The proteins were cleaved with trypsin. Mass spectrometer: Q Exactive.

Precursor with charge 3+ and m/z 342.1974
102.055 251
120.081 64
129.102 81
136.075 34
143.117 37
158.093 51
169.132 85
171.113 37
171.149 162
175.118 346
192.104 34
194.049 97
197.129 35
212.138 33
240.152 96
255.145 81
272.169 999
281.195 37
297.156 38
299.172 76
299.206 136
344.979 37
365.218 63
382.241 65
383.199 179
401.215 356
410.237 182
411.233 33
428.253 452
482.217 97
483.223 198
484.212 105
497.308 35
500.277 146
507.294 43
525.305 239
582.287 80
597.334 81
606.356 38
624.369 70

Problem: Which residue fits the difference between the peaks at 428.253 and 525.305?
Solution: The residue matching the gap of 97.052 is proline (P), residue mass 97.053.

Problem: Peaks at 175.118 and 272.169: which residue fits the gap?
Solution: Gap 97.051: proline (P), residue mass 97.053.

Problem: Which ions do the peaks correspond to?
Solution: 175.118: y1, 272.169: y2, 401.215: y3, 500.277: y4, 597.334: y5, 299.172: y5^2, 299.206: b3, 428.253: b4, 525.305: b5, 624.369: b6, 158.093: y1-17, 255.145: y2-17, 383.199: y3-18, 192.104: y3-18^2, 411.233: y7-18^2, 281.195: b3-18, 410.237: b4-18, 507.294: b5-18, 606.356: b6-18, 497.308: a5, 143.117: int(GL-28), 169.132: int(PV-28), 171.113: int(GL), 197.129: int(PV), 102.055: imm E

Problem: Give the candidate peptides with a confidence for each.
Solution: {"KGLEPVEPR": 0.99}

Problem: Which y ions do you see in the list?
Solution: y1, y2, y3, y4 and y5.

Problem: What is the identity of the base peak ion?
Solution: The peak at m/z 272.169 is assigned to y2, which represents the last 2 residues (PR), charge 1+.